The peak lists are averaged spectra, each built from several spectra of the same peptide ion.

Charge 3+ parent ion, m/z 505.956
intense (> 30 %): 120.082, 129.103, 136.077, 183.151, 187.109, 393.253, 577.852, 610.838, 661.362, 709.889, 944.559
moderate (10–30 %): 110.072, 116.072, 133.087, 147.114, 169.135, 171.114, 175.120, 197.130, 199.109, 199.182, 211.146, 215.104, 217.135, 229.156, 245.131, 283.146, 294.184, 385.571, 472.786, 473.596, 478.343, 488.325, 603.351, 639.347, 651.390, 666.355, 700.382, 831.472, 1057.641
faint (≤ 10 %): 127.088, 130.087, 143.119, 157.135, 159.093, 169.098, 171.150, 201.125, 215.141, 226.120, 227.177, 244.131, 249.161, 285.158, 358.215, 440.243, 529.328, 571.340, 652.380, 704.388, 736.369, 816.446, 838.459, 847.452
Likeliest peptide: DVFPIIADRLTQK [0.99]
Molecular formula: C69H114N18O20
Bond coverage: 6 of 12
Protein: N5-carboxyaminoimidazole ribonucleotide synthase (purK, P09029)
Residues: 72-84
Protein's organism: Escherichia coli
Residues the ladder does not order: D1-V2, A7-Q12
Labelled peaks: 120.082 imm(F); 129.103 y1-H2O; 130.087 y1-NH3; 147.114 y1; 187.109 a2; 215.104 b2; 358.215 y3-H2O; 385.571 y10(3+); 472.786 y8(2+); 529.328 y9(2+); 577.852 y10(2+); 651.390 y11(2+); 831.472 y7; 944.559 y8; 1057.641 y9

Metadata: organism=Escherichia coli. The spectra were recorded with HCD fragmentation.